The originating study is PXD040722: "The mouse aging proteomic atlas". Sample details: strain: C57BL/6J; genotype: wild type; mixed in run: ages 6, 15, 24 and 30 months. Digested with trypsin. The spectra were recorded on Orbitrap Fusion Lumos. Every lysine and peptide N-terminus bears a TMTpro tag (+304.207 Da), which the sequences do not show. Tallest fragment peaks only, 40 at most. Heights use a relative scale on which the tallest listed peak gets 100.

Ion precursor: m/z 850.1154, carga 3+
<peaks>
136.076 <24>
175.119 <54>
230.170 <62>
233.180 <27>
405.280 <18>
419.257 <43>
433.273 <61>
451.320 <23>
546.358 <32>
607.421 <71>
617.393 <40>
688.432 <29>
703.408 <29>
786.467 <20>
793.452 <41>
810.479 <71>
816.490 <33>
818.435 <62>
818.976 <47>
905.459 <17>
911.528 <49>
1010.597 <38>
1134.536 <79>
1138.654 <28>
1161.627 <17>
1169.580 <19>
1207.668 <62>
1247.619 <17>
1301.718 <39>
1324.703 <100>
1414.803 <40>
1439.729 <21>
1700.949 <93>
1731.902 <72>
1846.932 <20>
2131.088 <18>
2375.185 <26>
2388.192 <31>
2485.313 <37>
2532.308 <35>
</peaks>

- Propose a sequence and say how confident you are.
  QLAAQFM[Oxidation]NGSLSEEDKR
Confidence in the match: almost certain
Could also be: none in contention

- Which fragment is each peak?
  y9: 1324.703
y2: 607.421
b1: 433.273
y1: 175.119
b3: 617.393
b5: 816.490
b2: 546.358
b4: 688.432
a1: 405.280

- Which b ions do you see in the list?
  b1, b2, b3, b4 and b5.

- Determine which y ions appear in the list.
  y1, y2 and y9.

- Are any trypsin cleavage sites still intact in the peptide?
  1, located after K16.

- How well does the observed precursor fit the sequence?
  Calculated m/z 850.1156 implies an error of -0.2 ppm.